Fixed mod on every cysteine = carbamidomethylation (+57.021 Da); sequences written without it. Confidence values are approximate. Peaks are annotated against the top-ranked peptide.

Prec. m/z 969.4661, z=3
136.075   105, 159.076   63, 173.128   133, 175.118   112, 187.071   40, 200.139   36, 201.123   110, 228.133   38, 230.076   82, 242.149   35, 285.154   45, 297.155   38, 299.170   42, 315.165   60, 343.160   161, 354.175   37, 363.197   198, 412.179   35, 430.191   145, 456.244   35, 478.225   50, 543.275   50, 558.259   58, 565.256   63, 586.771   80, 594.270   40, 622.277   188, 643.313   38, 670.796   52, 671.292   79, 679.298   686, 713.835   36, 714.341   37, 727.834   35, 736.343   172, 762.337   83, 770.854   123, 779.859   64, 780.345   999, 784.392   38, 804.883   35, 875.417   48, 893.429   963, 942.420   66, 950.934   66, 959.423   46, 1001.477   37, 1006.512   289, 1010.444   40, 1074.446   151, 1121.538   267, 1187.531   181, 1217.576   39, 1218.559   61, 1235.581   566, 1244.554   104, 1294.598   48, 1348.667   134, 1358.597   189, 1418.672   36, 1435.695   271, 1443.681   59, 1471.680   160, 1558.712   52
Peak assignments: 159.076 [a2]; 173.128 [IS-CO internal]; 175.118 [y1]; 187.071 [b2]; 200.139 [NI-CO internal]; 201.123 [IS internal]; 228.133 [NI internal]; 230.076 [ND internal]; 285.154 [IGN internal]; 297.155 [NIS-H2O internal]; 315.165 [NIS internal]; 343.160 [IND internal]; 363.197 [y3]; 430.191 [SIND internal]; 456.244 [INDI internal]; 478.225 [y4]; 565.256 [y5]; 594.270 [b11++]; 622.277 [y6]; 670.796 [b13-H2O++]; 671.292 [b13-NH3++]; 679.298 [y7]; 727.834 [b14-NH3++]; 736.343 [b14++]; 762.337 [y8-H2O]; 770.854 [b15-H2O++]; 779.859 [b15++]; 780.345 [y8]; 875.417 [y9-H2O]; 893.429 [y9]; 942.420 [b18-NH3++]; 950.934 [b18++]; 959.423 [b9]; 1006.512 [y10]; 1010.444 [b10-CH4SO]; 1074.446 [b10]; 1121.538 [y11]; 1187.531 [b11]; 1217.576 [y12-H2O]; 1218.559 [y12-NH3]; 1235.581 [y12]; 1244.554 [b12]; 1294.598 [b13-CH4SO]; 1348.667 [y13]; 1358.597 [b13]; 1418.672 [y14-NH3]; 1435.695 [y14]; 1443.681 [a14]; 1471.680 [b14]; 1558.712 [b15]
Candidate: DAGPSM[Oxidation]IRDDIGNISINDILTGGSDSTR [almost certain]
Modified residues: oxidation on M6
Formula: C117H196N36O48S
Monoisotopic mass: 2905.3723 Da
Mass error: +1.4 ppm
Share of listed intensity explained: 92%
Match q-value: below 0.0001
Precursor neutral mass: 2905.376 Da

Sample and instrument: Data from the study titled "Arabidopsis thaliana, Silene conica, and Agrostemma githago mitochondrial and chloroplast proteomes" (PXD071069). The peptides result from digestion with trypsin. MS instrument: Q Exactive HF | fragmentation: HCD.